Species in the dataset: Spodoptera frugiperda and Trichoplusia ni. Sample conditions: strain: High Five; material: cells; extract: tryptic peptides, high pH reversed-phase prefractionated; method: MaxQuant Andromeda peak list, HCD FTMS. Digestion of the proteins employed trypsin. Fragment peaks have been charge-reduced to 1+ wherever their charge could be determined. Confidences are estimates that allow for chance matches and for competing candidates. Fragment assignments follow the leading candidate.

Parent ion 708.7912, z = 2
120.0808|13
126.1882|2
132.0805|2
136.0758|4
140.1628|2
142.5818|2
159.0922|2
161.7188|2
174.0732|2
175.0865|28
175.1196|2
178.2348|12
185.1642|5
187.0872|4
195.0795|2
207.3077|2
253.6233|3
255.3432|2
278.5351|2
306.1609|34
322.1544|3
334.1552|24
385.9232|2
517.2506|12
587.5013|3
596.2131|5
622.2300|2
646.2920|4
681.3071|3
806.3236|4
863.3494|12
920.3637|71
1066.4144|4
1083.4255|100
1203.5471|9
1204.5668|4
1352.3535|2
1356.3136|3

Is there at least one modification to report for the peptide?
Yes, the peptide bears carbamidomethylation on C6.

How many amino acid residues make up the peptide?
12 residues long.

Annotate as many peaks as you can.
{"y1+": 175.1196, "y5+": 517.2506, "y6+": 646.2920, "y7+": 806.3236, "y8+": 863.3494, "y9+": 920.3637, "y10+": 1083.4255, "b2+": 334.1552, "y10-NH3+": 1066.4144, "a2+": 306.1609, "imm(F)": 120.0808, "imm(Y)": 136.0758, "imm(W)": 159.0922}

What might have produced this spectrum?
FWYGGC[Carbamidomethyl]EGNGNR
Confidence: 99%

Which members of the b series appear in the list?
b2.

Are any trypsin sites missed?
None.

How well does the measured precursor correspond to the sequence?
Calculation gives m/z 708.7911, hence an error of +0.1 ppm.